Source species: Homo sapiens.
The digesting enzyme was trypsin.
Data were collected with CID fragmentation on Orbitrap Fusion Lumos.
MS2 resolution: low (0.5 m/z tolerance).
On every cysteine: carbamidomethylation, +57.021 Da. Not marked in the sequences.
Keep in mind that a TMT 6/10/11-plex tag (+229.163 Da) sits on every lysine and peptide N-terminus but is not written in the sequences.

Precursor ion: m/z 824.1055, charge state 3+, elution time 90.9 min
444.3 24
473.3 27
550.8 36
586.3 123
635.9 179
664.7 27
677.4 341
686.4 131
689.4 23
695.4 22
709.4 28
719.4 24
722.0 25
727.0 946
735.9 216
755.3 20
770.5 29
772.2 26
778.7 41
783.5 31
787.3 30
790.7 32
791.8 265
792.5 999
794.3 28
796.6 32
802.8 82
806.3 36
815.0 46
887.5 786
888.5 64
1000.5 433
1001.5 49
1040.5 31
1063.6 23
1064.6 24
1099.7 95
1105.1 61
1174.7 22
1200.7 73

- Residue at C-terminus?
  R, arginine.

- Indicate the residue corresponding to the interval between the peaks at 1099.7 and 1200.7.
  gap=101.0; residue=threonine (T); residue mass=101.0

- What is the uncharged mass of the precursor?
  The expression (m/z − 1.00728) × 3 evaluates to 2469.295 Da.

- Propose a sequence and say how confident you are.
  SHETVTSEAVTVLPASQLESR (very high, 99%)

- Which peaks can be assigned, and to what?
  719.4: y_6 | 887.5: y_8 | 444.3: y_8^2+ | 1000.5: y_9 | 1099.7: y_10 | 1200.7: y_11 | 783.5: b_5 | 586.3: b_9^2+ | 635.9: b_10^2+ | 735.9: b_12^2+ | 792.5: b_13^2+ | 1105.1: b_19^2+ | 727.0: b_12-H2O^2+ | 888.5: y_8 isotope | 1001.5: y_9 isotope

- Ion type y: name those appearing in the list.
  y6, y8, y9, y10 and y11.

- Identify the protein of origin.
  Zinc finger protein 280B (ZNF280B, Q86YH2), residues 90 to 110.

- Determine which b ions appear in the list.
  b5, b9, b10, b12, b13 and b19.

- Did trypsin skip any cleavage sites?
  The peptide contains none.